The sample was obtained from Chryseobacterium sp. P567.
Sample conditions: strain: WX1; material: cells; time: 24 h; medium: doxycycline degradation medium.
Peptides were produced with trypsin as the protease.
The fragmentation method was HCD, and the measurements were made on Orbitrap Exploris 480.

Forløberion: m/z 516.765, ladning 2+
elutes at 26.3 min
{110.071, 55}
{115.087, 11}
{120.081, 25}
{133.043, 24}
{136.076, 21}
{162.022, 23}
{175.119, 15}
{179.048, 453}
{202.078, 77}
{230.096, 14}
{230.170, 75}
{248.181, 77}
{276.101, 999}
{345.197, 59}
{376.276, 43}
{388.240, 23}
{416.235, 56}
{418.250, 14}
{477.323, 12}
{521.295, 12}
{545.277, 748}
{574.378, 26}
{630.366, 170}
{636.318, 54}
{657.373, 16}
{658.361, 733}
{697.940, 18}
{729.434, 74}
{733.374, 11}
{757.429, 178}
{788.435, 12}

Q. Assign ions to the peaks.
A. [(133.043, "imm C(cam)"), (179.048, "y1"), (230.170, "whole tag"), (276.101, "y2"), (345.197, "b1"), (388.240, "a2"), (416.235, "b2"), (545.277, "b3"), (630.366, "a4"), (658.361, "b4"), (729.434, "a5"), (757.429, "b5")]

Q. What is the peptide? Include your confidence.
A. (+229.16)-DAELVPC(+57.02) (confidence 0.99)

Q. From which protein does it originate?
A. Large ribosomal subunit protein bL25 (rplY, A0A1Z3W7D0, Chryseobacterium indologenes), residues 24 to 30; the same sequence is also encoded elsewhere (other genes: 1).

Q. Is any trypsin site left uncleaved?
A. Count: 0.

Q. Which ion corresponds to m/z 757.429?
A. m/z 757.429 is assigned as b5, that is, the first 5 residues (DAELV), charge 1+.

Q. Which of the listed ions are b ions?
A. b1, b2, b3, b4 and b5.